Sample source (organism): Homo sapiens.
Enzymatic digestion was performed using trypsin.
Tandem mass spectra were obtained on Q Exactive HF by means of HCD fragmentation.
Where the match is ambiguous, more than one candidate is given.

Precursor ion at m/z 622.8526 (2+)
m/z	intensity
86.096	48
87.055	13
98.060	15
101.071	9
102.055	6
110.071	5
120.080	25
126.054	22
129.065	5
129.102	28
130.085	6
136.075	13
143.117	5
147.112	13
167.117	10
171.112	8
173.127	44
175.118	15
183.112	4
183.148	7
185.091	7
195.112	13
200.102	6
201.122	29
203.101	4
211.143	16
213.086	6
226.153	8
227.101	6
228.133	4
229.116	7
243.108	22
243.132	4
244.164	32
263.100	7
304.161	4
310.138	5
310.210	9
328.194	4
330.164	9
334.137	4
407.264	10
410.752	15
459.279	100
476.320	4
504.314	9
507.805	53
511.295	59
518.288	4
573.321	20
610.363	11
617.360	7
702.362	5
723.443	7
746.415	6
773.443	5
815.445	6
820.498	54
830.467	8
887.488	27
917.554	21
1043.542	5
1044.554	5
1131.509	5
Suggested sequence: ETPPPLVPPAAR (prob. 99%)
Modified residues: none; Chemical formula: C57H93N15O16; Error: -1.5 ppm; Protein: Methylosome protein WDR77 (WDR77, Q9BQA1); Species: Homo sapiens; Residues whose order the peaks leave open: E1-T2, P8-A11
Labelled peaks: y9^2 = 459.279 | y5 = 511.295 | y8 = 820.498 | y10^2 = 507.805 | immonium L/I = 86.096 | y9 = 917.554 | internal PL = 211.143 | y8^2 = 410.752 | y1 = 175.118 | internal PP = 195.112 | y6 = 610.363 | internal PP-CO = 167.117 | internal PPLV = 407.264 | internal PLV = 310.210 | internal PPPLV = 504.314 | y7 = 723.443 | internal PL-CO = 183.148 | b2-H2O = 213.086 | a1 = 102.055 | b3-H2O = 310.138 | a2 = 203.101